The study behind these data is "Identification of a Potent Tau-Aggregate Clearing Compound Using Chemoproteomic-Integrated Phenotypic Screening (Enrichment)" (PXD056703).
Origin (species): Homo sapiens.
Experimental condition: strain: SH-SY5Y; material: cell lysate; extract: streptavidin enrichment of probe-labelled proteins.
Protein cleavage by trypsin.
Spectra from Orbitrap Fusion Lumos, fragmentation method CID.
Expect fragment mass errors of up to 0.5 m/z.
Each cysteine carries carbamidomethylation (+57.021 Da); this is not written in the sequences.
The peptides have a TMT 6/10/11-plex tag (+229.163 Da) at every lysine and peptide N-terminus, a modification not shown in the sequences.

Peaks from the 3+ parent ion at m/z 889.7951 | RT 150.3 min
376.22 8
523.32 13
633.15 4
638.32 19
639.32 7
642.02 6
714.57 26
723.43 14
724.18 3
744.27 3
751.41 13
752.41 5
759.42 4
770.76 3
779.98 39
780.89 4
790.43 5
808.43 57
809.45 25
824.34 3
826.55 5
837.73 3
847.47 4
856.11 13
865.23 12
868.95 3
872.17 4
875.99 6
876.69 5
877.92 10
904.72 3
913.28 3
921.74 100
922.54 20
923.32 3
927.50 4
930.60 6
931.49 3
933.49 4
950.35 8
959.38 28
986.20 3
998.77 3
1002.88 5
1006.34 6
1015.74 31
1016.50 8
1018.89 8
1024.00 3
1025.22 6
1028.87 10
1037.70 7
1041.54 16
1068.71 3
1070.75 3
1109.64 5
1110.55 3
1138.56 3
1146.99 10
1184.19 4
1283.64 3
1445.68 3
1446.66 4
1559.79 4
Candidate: FAEDNFNNTYISTIGIDFK (99%)
Molecular formula: C117[13C]8H185N25[15N]2O37 | Mass error: +0.0 ppm | Intensity explained: 63% | Bond coverage: 7 of 18 | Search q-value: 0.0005 | Protein: Ras-related protein Rab-13 (RAB13, P51153) | Location: 28-46 | Observed mass: 2666.363 Da | Residues whose order the peaks leave open: F1-Y10, S12-I14
What each peak is:
ion	m/z
y1 +K	376.22
y2 +F	523.32
y3 +D	638.32
y4 +I	751.41
y5 +G	808.43
y8 +STI	1109.64
b10	1445.68
b10^2	723.43
b11^2 +I	779.98
b14^2 +STI	930.60
b15^2 +G	959.38
b16^2 +I	1015.74
b18^2 +DF	1146.99
y5-18	790.43
b10-18^2	714.57
b14-18^2 or y6	921.74
y3+i	639.32
y4+i	752.41
y5+i	809.45